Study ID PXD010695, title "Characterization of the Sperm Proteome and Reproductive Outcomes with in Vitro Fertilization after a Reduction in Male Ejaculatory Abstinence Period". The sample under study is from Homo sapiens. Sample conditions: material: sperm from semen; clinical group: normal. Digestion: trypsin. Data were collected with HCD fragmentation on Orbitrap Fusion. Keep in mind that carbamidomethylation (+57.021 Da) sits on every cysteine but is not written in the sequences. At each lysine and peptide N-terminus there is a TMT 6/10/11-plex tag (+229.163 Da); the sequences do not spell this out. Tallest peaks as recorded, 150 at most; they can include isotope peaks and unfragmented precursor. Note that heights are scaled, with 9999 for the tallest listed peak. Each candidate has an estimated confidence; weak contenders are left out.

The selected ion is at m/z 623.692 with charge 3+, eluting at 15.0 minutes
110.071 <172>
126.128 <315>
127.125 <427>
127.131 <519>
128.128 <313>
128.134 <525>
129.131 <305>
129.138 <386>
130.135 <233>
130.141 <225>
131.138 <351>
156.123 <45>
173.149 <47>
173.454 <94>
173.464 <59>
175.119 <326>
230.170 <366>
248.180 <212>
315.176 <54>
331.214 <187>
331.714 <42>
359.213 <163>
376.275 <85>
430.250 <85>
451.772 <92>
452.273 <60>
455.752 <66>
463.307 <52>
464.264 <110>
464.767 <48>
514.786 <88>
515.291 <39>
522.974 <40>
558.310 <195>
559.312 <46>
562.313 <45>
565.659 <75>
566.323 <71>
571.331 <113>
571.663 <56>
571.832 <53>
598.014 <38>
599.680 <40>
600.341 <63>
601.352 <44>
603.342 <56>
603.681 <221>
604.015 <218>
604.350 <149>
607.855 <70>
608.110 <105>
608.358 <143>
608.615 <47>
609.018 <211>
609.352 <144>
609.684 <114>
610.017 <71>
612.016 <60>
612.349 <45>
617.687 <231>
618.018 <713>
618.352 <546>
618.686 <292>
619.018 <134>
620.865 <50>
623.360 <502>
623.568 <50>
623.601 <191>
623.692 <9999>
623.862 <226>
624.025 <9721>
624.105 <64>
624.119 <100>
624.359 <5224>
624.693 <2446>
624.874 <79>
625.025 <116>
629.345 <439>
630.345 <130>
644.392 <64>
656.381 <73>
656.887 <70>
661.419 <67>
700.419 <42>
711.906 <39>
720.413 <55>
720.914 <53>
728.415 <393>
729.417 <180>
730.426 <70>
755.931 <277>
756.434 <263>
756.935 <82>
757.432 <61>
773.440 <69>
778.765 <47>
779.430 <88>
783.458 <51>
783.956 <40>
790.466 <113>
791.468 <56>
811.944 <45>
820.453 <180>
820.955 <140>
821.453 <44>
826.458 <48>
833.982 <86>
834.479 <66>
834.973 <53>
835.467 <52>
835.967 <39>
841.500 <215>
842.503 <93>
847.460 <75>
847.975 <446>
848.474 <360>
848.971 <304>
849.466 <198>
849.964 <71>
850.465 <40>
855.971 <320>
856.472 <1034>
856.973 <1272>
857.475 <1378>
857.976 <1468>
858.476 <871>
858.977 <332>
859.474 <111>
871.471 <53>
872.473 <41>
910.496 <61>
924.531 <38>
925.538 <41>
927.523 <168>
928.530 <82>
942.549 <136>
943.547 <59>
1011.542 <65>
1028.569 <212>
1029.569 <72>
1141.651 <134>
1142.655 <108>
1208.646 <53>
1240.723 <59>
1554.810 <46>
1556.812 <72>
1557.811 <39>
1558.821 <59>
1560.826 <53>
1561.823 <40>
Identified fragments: immonium H 110.071, reporter ion 126.128, reporter ion 127.125, reporter ion 127.131, reporter ion 128.128, reporter ion 128.134, reporter ion 129.131, reporter ion 129.138, reporter ion 130.135, reporter ion 130.141, reporter ion 131.138, y1 175.119, whole tag 230.170, y3++ 331.214, y3++ isotope 331.714, b1 359.213, b2 430.250, y5-NH3++ 455.752, y5++ 464.264, y5++ isotope 464.767, y6++ 514.786, y6++ isotope 515.291, b3 558.310, b3 isotope 559.312, y7++ 571.331, y7++ isotope 571.832, a4 601.352, precursor-H2O+++ 617.687, precursor-NH3+++ 618.018, precursor-NH3+++ isotope 618.352, precursor-NH3+++ 2nd isotope 618.686, precursor-NH3+++ 3rd isotope 619.018, y8++ 620.865, precursor+++ 623.692, precursor+++ isotope 624.025, precursor+++ 2nd isotope 624.359, precursor+++ 3rd isotope 624.693, b4 629.345, b4 isotope 630.345, y3-NH3 644.392, y9++ 656.381, y9++ isotope 656.887, y3 661.419, a5 700.419, y10-NH3++ 711.906, y10++ 720.413, y10++ isotope 720.914, b5 728.415, b5 isotope 729.417, b5 2nd isotope 730.426, y11++ 755.931, y11++ isotope 756.434, y11++ 2nd isotope 756.935, y11++ 3rd isotope 757.432, y4-NH3 773.440, b10++ 783.458, b10++ isotope 783.956, y4 790.466, y4 isotope 791.468, b6 841.500, b6 isotope 842.503, b11++ 847.975, b11++ isotope 848.474, b11++ 2nd isotope 848.971, b11++ 3rd isotope 849.466, y5-NH3 910.496, b7-H2O 924.531, b7-H2O isotope 925.538, y5 927.523, y5 isotope 928.530, b7 942.549, b7 isotope 943.547, y6-NH3 1011.542, y6 1028.569, y6 isotope 1029.569, y7 1141.651, y7 isotope 1142.655, b9 1208.646, y8 1240.723
Ranking:
#1 EAQAVLTHEKER [0.99]
PTMs: only the fixed ones; Calculated mass: 1868.0522 Da; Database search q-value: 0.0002; Protein match: Probable E3 ubiquitin-protein ligase TRIML1 (TRIML1, Q8N9V2); Residues: 152-163; Order taken from the database: none